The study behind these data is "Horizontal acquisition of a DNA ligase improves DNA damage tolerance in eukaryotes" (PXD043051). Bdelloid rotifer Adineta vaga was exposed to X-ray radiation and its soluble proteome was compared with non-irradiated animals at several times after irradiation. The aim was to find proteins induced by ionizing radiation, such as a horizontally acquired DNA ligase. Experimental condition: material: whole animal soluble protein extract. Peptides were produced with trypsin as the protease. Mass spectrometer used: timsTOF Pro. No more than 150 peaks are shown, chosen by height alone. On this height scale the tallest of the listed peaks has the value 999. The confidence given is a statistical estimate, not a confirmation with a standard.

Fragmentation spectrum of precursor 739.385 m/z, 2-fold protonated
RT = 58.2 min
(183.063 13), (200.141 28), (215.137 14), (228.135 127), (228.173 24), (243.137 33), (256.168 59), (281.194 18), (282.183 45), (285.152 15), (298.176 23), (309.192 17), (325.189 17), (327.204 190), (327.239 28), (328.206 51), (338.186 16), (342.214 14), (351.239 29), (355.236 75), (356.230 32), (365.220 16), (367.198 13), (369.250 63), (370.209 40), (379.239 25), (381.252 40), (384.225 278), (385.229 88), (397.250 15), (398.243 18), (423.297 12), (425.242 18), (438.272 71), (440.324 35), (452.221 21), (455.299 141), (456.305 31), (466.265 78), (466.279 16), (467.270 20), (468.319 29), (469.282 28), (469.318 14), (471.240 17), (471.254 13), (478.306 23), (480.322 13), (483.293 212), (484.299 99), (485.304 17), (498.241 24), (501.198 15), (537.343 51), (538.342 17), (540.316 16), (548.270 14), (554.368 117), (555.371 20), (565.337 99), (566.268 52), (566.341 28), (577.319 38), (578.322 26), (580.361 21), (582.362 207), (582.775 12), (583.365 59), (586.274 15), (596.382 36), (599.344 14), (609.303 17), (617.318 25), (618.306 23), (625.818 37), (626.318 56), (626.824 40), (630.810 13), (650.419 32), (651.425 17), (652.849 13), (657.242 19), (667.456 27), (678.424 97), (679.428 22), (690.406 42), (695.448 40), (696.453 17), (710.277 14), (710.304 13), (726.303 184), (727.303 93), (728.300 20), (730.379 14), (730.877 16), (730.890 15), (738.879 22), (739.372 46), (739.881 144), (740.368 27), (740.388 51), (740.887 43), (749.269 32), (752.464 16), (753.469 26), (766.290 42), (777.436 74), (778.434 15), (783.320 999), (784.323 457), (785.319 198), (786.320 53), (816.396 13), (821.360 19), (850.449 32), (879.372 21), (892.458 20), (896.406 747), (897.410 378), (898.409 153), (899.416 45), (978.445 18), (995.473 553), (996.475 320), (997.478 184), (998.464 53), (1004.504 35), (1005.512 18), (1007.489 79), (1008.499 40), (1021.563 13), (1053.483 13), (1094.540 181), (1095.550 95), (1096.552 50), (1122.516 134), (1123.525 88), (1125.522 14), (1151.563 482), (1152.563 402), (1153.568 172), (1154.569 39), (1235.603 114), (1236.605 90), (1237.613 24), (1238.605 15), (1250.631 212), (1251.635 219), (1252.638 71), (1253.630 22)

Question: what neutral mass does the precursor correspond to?
Evaluating 2 × (m/z − 1.00728) gives 1476.755 Da.

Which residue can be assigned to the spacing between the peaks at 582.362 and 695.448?
Observed difference: 113.086. Matching residue: leucine or isoleucine (L/I). Residue mass: 113.084.

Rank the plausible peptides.
NIVGVVLGC[+57.0215]NNYR (confidence 99%)

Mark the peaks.
  200.141 a2
  228.135 b2
  256.168 internal VGV
  309.192 b3-H2O
  327.204 b3
  328.206 b3 iso1
  338.186 y2
  355.236 internal VGVV
  356.230 a4
  367.198 b4-NH3
  369.250 internal IVGV
  384.225 b4
  385.229 b4 iso1
  452.221 y3
  455.299 a5
  456.305 a5 iso1
  466.265 b5-NH3
  467.270 b5-NH3 iso1
  483.293 b5
  484.299 b5 iso1
  485.304 b5 iso2
  498.241 y8^2+
  554.368 a6
  555.371 a6 iso1
  565.337 b6-NH3
  566.268 y4
  566.341 b6-NH3 iso1
  582.362 b6
  583.365 b6 iso1
  625.818 y11^2+
  626.318 y11^2+ iso1
  626.824 y11^2+ iso2
  678.424 b7-NH3
  679.428 b7-NH3 iso1
  695.448 b7
  696.453 b7 iso1
  726.303 y5
  727.303 y5 iso1
  728.300 y5 iso2
  730.379 p-H2O^2+
  730.877 p-NH3^2+
  752.464 b8
  766.290 y6-NH3
  783.320 y6
  784.323 y6 iso1
  785.319 y6 iso2
  786.320 y6 iso3
  879.372 y7-NH3
  896.406 y7
  897.410 y7 iso1
  898.409 y7 iso2
  899.416 y7 iso3
  978.445 y8-NH3
  995.473 y8
  996.475 y8 iso1
  997.478 y8 iso2
  1094.540 y9
  1095.550 y9 iso1
  1096.552 y9 iso2
  1151.563 y10
  1152.563 y10 iso1
  1153.568 y10 iso2
  1154.569 y10 iso3
  1250.631 y11
  1251.635 y11 iso1
  1252.638 y11 iso2

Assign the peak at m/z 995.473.
What appears at m/z 995.473 is y8, namely the last 8 residues (VLGCNNYR), charge 1+.

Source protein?
Methionine synthase (EDS130_LOCUS1816, A0A813NY15, Adineta ricciae), residues 823 to 835; the same sequence is also encoded elsewhere (other genes: 9).

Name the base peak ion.
The signal at m/z 783.320 corresponds to y6, namely the last 6 residues (GCNNYR), charge 1+.